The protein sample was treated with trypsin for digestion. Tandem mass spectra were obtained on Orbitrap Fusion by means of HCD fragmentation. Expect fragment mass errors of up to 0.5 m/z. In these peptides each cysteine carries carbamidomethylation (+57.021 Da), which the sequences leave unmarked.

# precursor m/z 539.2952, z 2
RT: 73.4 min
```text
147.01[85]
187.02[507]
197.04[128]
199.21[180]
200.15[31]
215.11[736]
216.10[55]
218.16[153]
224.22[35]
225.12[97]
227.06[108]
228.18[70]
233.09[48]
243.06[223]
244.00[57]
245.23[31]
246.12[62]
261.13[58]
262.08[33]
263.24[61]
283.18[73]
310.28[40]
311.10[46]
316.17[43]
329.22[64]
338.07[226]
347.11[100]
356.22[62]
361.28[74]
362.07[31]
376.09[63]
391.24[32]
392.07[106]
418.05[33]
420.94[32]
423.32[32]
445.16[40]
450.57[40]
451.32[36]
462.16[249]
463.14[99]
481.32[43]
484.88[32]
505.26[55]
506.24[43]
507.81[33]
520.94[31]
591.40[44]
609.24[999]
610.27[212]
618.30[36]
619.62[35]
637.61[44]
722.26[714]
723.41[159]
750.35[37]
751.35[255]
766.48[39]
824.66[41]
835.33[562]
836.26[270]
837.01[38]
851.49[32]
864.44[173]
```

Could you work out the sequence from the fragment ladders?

The precursor is at m/z 539.2952, its charge is 2+, and its neutral mass is 1076.576 Da.

We read the y series from the C-terminus, starting from water plus a proton (19.018):
y1 147.01: +127.99 = K/Q
y2 218.16: +71.15 = A
y3 347.11: +128.95 = E
y4 462.16: +115.05 = D
y5 609.24: +147.08 = F
y6 722.26: +113.02 = L/I
y7 835.33: +113.07 = L/I
From the last y ion to the intact peptide (MH+): 242.25 = a mass that would fit E + L/I, or K/Q + N

Here is the b series, read from the N-terminus and starting from a proton (1.007):
b2 243.06: +242.05 = a mass that would fit E + L/I, or K/Q + N
b3 356.22: +113.16 = L/I

Reading, N- to C-terminus: <242.05>LLFDEA(K/Q) (unresolved stretches are given as masses). Mass does not tell L from I, so L stands for either.

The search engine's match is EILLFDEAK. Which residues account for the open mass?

Gap 242.05 -> EI (242.127)
The peptide's calculated mass is 1076.575 Da.

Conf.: 99%
Fragment matches: y1 (147.01); a2 (215.11); y2 (218.16); b2-H2O (225.12); b2 (243.06); b3-H2O (338.07); y3 (347.11); b3 (356.22); y4-NH3 (445.16); y4 (462.16); y4 M+1 (463.14); y5 (609.24); y5 M+1 (610.27); y6 (722.26); y6 M+1 (723.41); y7 (835.33); y7 M+1 (836.26)